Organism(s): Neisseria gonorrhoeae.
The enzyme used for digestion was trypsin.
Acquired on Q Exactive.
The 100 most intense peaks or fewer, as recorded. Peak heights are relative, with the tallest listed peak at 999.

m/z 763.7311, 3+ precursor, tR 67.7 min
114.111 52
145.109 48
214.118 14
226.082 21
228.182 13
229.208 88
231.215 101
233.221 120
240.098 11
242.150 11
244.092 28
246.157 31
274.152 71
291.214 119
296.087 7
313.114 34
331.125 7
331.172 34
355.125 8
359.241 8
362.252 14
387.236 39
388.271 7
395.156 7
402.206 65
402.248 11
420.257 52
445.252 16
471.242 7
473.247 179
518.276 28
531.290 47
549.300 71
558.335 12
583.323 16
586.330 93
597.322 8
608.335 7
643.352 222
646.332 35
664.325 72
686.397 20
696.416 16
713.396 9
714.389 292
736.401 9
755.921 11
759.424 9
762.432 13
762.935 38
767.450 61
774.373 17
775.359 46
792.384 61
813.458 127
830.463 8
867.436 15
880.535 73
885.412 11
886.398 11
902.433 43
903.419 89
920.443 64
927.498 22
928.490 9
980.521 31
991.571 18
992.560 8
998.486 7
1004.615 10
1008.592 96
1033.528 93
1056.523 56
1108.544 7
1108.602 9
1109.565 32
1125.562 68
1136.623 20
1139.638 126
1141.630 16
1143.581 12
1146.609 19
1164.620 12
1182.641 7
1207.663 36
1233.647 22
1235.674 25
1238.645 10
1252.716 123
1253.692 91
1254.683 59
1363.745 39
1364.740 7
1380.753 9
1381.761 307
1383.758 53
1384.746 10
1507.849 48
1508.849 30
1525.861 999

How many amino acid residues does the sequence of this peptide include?
Residue count: 19.

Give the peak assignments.
| m/z | ion |
|---|---|
| 114.111 | reporter ion |
| 145.109 | tag ion |
| 242.150 | internal-ALG |
| 291.214 | y(1) |
| 313.114 | internal-NES-H2O |
| 331.125 | internal-NES |
| 331.172 | b(2) |
| 402.206 | b(3) |
| 402.248 | y(2)-H2O |
| 420.257 | y(2) |
| 445.252 | a(4) |
| 473.247 | b(4) |
| 531.290 | y(3)-H2O |
| 549.300 | y(3) |
| 558.335 | a(5) |
| 586.330 | b(5) |
| 643.352 | b(6) |
| 664.325 | y(4) |
| 686.397 | a(7) |
| 714.389 | b(7) |
| 774.373 | y(5)-H2O |
| 775.359 | y(5)-NH3 |
| 792.384 | y(5) |
| 813.458 | b(8) |
| 902.433 | y(6)-H2O |
| 903.419 | y(6)-NH3 |
| 920.443 | y(6) |
| 927.498 | b(9) |
| 1033.528 | y(7) |
| 1125.562 | b(11)-H2O |
| 1143.581 | b(11) |
| 1146.609 | y(8) |
| 1233.647 | y(9) |
| 1238.645 | b(12)-H2O |

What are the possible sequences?
* [iTRAQ4plex]-ADAALGAVNESLLQQDEEK[iTRAQ4plex] [0.99]